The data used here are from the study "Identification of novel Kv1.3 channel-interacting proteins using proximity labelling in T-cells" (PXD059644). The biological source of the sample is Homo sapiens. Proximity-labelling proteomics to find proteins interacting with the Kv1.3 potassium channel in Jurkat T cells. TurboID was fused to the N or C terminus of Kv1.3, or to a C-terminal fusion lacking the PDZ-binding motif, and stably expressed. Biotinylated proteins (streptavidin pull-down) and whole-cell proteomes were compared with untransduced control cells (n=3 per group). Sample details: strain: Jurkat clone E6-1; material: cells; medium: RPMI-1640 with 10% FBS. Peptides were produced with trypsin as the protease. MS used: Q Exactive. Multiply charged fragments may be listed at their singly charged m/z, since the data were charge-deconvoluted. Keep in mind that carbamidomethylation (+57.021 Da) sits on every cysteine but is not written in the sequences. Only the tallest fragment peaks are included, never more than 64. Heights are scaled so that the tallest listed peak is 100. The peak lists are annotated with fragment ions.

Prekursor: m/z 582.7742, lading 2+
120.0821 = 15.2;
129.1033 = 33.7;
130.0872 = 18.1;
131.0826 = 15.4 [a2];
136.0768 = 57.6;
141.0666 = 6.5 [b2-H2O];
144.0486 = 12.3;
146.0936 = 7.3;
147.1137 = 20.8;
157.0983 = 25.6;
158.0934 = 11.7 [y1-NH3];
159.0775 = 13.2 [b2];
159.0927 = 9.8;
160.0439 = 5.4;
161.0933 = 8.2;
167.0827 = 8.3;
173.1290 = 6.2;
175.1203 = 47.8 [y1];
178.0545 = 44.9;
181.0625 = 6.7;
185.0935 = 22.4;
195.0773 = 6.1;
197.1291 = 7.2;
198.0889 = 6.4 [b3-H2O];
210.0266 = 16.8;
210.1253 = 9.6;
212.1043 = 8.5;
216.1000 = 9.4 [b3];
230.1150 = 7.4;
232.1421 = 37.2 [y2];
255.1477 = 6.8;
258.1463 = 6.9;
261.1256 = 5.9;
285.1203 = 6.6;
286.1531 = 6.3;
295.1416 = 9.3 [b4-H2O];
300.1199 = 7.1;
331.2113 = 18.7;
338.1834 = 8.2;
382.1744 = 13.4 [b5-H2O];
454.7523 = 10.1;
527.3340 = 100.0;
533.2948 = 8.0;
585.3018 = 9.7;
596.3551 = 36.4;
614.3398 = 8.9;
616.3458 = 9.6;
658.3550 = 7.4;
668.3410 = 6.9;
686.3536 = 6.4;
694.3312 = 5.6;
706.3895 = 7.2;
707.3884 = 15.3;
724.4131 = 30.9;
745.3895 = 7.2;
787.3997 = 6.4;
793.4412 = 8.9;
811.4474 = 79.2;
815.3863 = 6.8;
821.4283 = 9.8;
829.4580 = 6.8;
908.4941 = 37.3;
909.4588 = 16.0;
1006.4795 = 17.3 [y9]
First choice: SAGPSEM[Oxidation]TRGR, fairly confident
Formula: C44H77N17O18S | Calculated mass: 1163.5353 Da | Explained intensity: 18% | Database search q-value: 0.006 | Residues the ladder does not order: S1-A2, P4-R9